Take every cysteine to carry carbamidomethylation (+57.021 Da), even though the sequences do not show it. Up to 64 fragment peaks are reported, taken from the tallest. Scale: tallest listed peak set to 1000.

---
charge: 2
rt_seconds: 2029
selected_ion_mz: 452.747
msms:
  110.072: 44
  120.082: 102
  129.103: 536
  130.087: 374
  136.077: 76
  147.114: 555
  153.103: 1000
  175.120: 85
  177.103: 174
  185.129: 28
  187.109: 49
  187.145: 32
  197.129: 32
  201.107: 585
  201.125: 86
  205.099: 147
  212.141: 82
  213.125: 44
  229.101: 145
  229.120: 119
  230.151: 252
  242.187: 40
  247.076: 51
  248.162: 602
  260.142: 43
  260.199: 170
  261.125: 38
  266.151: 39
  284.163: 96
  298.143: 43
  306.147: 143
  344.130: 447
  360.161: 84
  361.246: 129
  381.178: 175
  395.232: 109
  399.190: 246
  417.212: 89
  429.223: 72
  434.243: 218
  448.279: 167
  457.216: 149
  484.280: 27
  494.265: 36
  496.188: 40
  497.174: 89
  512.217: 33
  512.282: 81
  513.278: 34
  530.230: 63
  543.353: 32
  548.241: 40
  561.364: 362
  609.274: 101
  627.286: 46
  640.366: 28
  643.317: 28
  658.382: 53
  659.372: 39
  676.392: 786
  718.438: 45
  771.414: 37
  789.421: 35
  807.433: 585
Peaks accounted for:
129.103 y1-H2O
130.087 y1-NH3
147.114 y1
201.107 a2
201.125 internal LS
229.101 b2
229.120 internal DL
242.187 y2-H2O
247.076 internal MD
260.199 y2
344.130 b3
360.161 internal MDL
361.246 y3
448.279 y4
457.216 b4
543.353 y5-H2O
561.364 y5
627.286 b6-H2O
658.382 y6-H2O
676.392 y6
789.421 y7-H2O
807.433 y7
Putative peptide: PMDLSTIK [firm, 98%]
Modifications: none
Chemical formula: C39H69N9O13S
Cleavages seen: 7 of 7
Measured neutral mass: 903.479 Da

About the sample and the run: The sample comes from Homo sapiens. Digestion was done with trypsin. The fragments were produced by HCD.